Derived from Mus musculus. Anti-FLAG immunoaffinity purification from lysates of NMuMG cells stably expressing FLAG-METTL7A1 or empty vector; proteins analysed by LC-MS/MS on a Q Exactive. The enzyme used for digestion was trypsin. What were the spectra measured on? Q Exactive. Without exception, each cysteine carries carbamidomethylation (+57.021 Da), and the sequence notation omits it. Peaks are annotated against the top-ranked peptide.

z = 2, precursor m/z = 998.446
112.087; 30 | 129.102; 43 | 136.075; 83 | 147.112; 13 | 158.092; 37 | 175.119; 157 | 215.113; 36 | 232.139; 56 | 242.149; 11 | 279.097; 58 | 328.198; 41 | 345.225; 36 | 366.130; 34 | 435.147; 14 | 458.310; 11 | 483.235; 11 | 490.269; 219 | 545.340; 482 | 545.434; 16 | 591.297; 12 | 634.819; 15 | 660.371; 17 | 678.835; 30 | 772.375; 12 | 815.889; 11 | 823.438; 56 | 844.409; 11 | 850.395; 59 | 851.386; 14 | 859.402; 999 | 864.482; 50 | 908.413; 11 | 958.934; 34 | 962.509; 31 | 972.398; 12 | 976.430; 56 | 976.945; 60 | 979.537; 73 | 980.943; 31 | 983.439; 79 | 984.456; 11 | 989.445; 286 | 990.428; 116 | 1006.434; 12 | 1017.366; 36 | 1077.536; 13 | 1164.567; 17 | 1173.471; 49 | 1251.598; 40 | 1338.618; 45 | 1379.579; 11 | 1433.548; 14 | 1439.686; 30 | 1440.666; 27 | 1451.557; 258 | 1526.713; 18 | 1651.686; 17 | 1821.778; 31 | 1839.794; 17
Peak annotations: y1 at 175.119 | y2 at 232.139 | y3 at 345.225 | y4 at 458.310 | y5 at 545.340 | y6 at 660.371 | y7 at 823.438 | y8 at 979.537 | y10++ at 591.297 | y11++ at 634.819 | y14++ at 772.375 | y15++ at 815.889 | y16++ at 859.402 | b2 at 279.097 | b3 at 366.130 | b10 at 1017.366 | b11 at 1173.471 | b13 at 1451.557 | b15 at 1651.686 | b17 at 1821.778 | y1-NH3 at 158.092 | y2-NH3 at 215.113 | y3-NH3 at 328.198 | y8-NH3 at 962.509 | y9-NH3 at 1077.536 | y10-NH3 at 1164.567 | y11-NH3 at 1251.598 | y12-NH3 at 1338.618 | y13-NH3 at 1439.686 | y14-NH3 at 1526.713 | y16-H2O++ at 850.395 | y17-NH3++ at 908.413 | b4-H2O at 435.147 | b13-H2O at 1433.548 | p-H2O++ at 989.445 | immonium R-NH3 at 112.087 | immonium Y at 136.075
Top candidate: YDSSSTSSSDRYDSLLGR (prob. 99%)
Intensity explained: 79%; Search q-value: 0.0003; Protein match: Protein phosphatase 1 regulatory subunit 12A (Ppp1r12a, Q9DBR7); Position in protein: 889-906; Organism: Mus musculus